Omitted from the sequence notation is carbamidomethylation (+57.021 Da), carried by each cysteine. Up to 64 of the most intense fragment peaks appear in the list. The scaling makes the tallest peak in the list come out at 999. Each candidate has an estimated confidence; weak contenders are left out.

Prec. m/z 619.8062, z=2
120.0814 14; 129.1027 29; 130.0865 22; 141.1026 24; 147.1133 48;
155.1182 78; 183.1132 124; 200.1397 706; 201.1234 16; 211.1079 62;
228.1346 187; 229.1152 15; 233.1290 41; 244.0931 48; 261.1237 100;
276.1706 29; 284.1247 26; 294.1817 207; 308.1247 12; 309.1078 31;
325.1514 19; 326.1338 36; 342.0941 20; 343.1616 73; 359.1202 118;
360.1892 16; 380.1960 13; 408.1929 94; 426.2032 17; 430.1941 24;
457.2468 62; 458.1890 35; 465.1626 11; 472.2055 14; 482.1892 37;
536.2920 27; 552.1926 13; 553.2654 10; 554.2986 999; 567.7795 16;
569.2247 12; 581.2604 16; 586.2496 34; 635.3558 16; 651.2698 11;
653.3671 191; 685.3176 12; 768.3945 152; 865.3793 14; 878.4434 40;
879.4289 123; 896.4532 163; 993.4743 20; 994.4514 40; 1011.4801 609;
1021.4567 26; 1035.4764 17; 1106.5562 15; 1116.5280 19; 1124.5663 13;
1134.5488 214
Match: NLDQDVPYFK, 0.99
Chemical formula: C57H83N13O18 | Monoisotopic mass: 1237.5979 Da | Precursor mass error: -0.0 ppm | Bond coverage: 9 of 9 | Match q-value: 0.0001 | Protein's organism: Trichoplusia ni
Peaks accounted for:
- 120.0814: Imm-F
- 129.1027: y1-H2O
- 130.0865: y1-NH3
- 147.1133: y1
- 200.1397: a2
- 211.1079: b2-NH3
- 228.1346: b2
- 233.1290: int(PY-CO)
- 244.0931: int(DQ)
- 261.1237: int(PY)
- 276.1706: y2-H2O
- 294.1817: y2
- 325.1514: b3-H2O
- 326.1338: b3-NH3
- 343.1616: b3
- 359.1202: int(DQD)
- 408.1929: int(PYF)
- 457.2468: y3
- 458.1890: int(DQDV)
- 472.2055: int(LDQD)
- 536.2920: y4-H2O
- 554.2986: y4
- 569.2247: b5-NH3
- 586.2496: b5
- 653.3671: y5
- 685.3176: b6
- 768.3945: y6
- 878.4434: y7-H2O
- 879.4289: y7-NH3
- 896.4532: y7
- 993.4743: y8-H2O
- 994.4514: y8-NH3
- 1011.4801: y8
- 1106.5562: y9-H2O
- 1124.5663: y9

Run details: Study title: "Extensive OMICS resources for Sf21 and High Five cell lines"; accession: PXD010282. The study's record names Spodoptera frugiperda and Trichoplusia ni. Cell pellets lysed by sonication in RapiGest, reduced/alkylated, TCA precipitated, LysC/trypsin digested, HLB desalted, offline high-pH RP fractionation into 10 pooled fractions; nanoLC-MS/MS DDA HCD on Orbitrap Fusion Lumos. The sample was digested using trypsin. Where isotope peaks gave a fragment's charge, it was converted to its singly charged m/z.